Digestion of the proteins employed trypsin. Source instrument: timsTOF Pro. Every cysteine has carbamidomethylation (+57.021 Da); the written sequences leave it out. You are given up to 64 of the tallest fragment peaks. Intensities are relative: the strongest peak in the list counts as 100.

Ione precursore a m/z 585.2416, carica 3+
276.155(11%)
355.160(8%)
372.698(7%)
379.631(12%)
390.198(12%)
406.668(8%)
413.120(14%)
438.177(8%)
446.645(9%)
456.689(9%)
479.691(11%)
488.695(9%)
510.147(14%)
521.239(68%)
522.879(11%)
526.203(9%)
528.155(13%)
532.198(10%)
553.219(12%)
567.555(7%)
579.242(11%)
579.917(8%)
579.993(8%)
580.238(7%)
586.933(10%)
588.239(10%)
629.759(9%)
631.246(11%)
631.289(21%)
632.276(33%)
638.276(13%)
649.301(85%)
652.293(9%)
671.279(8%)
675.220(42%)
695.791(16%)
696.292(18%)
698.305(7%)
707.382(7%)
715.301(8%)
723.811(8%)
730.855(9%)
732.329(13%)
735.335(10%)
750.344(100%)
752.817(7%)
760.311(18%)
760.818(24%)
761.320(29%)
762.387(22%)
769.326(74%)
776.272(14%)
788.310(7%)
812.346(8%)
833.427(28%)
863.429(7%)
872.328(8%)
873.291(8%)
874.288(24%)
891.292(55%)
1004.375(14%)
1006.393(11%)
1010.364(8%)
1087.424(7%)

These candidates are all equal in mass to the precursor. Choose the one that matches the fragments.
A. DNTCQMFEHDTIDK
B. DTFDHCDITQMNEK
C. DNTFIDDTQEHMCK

B. Matching b and y ions: 1 for A, 13 for B and 1 for C.

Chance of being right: 0.99
Peak annotations: {"276.155": "y2", "379.631": "b6-18^2", "390.198": "y3", "521.239": "y4", "553.219": "b9^2", "579.242": "p-18^3", "629.759": "y10-17^2", "631.289": "y5-18", "632.276": "y5-17", "638.276": "y10^2", "649.301": "y5", "695.791": "y11^2", "696.292": "y11^2 M+1", "732.329": "y6-18", "750.344": "y6", "760.311": "y12-18^2", "760.818": "y12-17^2", "761.320": "y12-17^2 M+1", "769.326": "y12^2", "776.272": "b6", "863.429": "y7", "873.291": "b7-18", "891.292": "b7", "1004.375": "b8", "1087.424": "b9-18"}